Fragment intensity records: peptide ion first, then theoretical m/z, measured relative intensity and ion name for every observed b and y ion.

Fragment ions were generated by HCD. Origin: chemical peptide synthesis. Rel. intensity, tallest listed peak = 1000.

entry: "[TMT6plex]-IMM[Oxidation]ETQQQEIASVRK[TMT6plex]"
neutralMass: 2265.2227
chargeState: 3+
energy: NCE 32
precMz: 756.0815
mz: [343.254, 376.276, 451.803, 758.936, 962.495, 474.295, 823.457]
i: [1000, 1000, 1000, 1000, 1000, 500, 500]
ann: ["b1", "y1", "y6 2+", "y11 2+", "y14 2+", "b2", "y12 2+"]

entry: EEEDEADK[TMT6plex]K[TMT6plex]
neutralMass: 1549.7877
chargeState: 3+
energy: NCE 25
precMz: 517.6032
mz: [460.302, 424.784, 582.337, 646.859, 524.824, 367.270, 376.276, 259.092, 711.380, 503.162]
i: [1000, 720, 600, 570, 430, 300, 290, 110, 30, 10]
ann: ["y4 2+", "y3 2+", "y6 2+", "y7 2+", "y5 2+", "y2 2+", "y1", "b2", "y8 2+", "b4"]

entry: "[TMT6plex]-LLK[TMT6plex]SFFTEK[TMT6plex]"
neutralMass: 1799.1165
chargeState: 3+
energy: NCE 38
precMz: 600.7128
mz: [376.276, 343.254, 729.442, 606.366, 450.818, 524.352, 753.434, 597.886, 407.302, 672.900, 456.338, 987.535, 505.318, 712.931, 648.410, 900.503, 1047.697, 1194.765]
i: [1000, 950, 940, 910, 790, 780, 700, 670, 590, 570, 460, 460, 420, 420, 340, 270, 60, 50]
ann: ["y1", "b1", "y8 2+", "y3", "b4 2+", "b5 2+", "y4", "b6 2+", "b3 2+", "y7 2+", "b2", "y6", "y2", "b8 2+", "b7 2+", "y5", "b5", "b6"]

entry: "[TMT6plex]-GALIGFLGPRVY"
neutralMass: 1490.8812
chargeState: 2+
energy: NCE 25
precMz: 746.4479
mz: [606.377, 655.911, 471.313, 584.397, 358.229, 901.571, 908.499, 788.487, 591.325, 641.418, 958.592, 287.192, 1021.583, 704.409, 1134.667, 281.150, 534.303, 851.477, 1205.704, 182.081]
i: [1000, 920, 700, 670, 530, 440, 400, 320, 270, 220, 210, 200, 190, 150, 100, 80, 80, 60, 60, 40]
ann: ["b10 2+", "b11 2+", "b3", "b4", "b2", "b7", "y8", "b6", "y5", "b5", "b8", "b1", "y9", "y6", "y10", "y2", "y4", "y7", "y11", "y1"]

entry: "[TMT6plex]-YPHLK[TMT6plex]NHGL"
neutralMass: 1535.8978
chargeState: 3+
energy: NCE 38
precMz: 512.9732
mz: [393.234, 606.369, 627.345, 549.347, 314.176, 326.182, 572.843, 490.286, 797.483, 455.787, 740.429, 440.225, 399.245, 910.567, 370.718, 524.317, 132.102, 189.123, 674.898]
i: [1000, 610, 560, 520, 440, 310, 300, 260, 130, 120, 110, 100, 80, 70, 40, 40, 30, 30, 20]
ann: ["b1", "b6 2+", "b3", "b5 2+", "b3 2+", "y3", "y8 2+", "b2", "y5", "y6 2+", "b4", "y4", "y5 2+", "y6", "b4 2+", "y7 2+", "y1", "y2", "b7 2+"]

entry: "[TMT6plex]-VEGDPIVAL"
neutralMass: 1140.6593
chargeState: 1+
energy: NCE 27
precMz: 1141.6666
mz: [630.330, 939.535, 840.466, 1010.572, 458.281, 329.239, 512.344, 515.303, 727.382]
i: [1000, 300, 210, 190, 90, 50, 30, 30, 30]
ann: ["b4", "b7", "b6", "b8", "b2", "b1", "y5", "b3", "b5"]

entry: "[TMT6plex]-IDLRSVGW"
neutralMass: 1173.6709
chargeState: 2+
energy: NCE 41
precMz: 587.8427
mz: [458.281, 717.404, 262.119, 364.237, 205.097, 343.254, 571.365, 407.753, 457.287, 485.798, 604.320, 361.187, 727.466]
i: [1000, 870, 270, 220, 170, 160, 160, 80, 70, 60, 40, 10, 10]
ann: ["b2", "y6", "y2", "b4 2+", "y1", "b1", "b3", "b5 2+", "b6 2+", "b7 2+", "y5", "y3", "b4"]

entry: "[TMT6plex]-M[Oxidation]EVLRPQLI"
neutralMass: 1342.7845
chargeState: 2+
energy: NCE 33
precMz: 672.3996
mz: [470.297, 606.852, 967.594, 838.551, 437.755, 739.482, 506.248, 377.206, 245.186, 605.317, 626.398, 550.310, 718.401, 132.102]
i: [1000, 831, 818, 714, 584, 468, 455, 364, 351, 351, 273, 247, 221, 104]
ann: ["y4", "b8 2+", "y8", "y7", "b5 2+", "y6", "b2", "b1", "y2", "b3", "y5", "b7 2+", "b4", "y1"]

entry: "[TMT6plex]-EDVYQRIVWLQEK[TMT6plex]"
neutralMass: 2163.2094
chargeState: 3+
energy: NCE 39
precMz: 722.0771
mz: [376.276, 474.240, 633.377, 746.461, 845.996, 505.318, 510.769, 573.308, 736.371, 932.540, 359.213, 903.509, 616.845, 709.885, 766.427, 830.456, 894.978, 1031.609, 796.462, 864.430]
i: [1000, 1000, 667, 667, 667, 556, 556, 556, 444, 444, 333, 333, 222, 222, 222, 222, 222, 222, 111, 111]
ann: ["y1", "b2", "y3", "y4", "y11 2+", "y2", "b6 2+", "b3", "b4", "y5", "b1", "y12 2+", "b8 2+", "b9 2+", "b10 2+", "b11 2+", "b12 2+", "y6", "y10 2+", "b5"]

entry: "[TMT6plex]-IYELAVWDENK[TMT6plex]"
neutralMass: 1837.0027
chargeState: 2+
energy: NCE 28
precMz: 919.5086
mz: [343.254, 619.361, 918.550, 819.481, 635.360, 748.444, 490.319, 734.388, 376.276, 506.318, 1019.536, 1090.573, 1219.656, 1332.700, 1495.763]
i: [1000, 870, 700, 660, 650, 520, 430, 410, 380, 340, 240, 240, 120, 50, 50]
ann: ["b1", "y3", "b6", "b5", "b3", "b4", "y2", "y4", "y1", "b2", "y6", "y7", "b8", "y9", "y10"]

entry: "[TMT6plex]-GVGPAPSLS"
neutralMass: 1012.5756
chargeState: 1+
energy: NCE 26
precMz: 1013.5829
mz: [611.371, 908.540, 386.260, 795.456, 443.282, 403.219, 628.330, 571.309, 727.398, 287.192, 540.334, 708.424, 474.256]
i: [1000, 540, 300, 250, 210, 180, 170, 70, 70, 50, 50, 20, 10]
ann: ["b5", "b8", "b2", "b7", "b3", "y4", "y7", "y6", "y8", "b1", "b4", "b6", "y5"]

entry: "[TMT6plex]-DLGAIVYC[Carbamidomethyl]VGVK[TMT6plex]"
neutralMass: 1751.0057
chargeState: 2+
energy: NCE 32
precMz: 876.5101
mz: [699.424, 376.276, 586.340, 798.492, 954.528, 532.366, 1053.596, 345.197, 791.465, 458.281, 961.556, 515.303, 631.434, 1166.681, 1294.739, 1121.586, 1220.655, 475.344, 1376.745, 1407.823, 1277.676, 1237.718]
i: [1000, 910, 900, 850, 800, 750, 650, 630, 450, 400, 340, 320, 320, 280, 280, 230, 210, 190, 190, 180, 170, 100]
ann: ["b5", "y1", "b4", "b6", "y6", "y3", "y7", "b1", "y5", "b2", "b7", "b3", "y4", "y8", "y10", "b8", "b9", "y2", "b11", "y11", "b10", "y9"]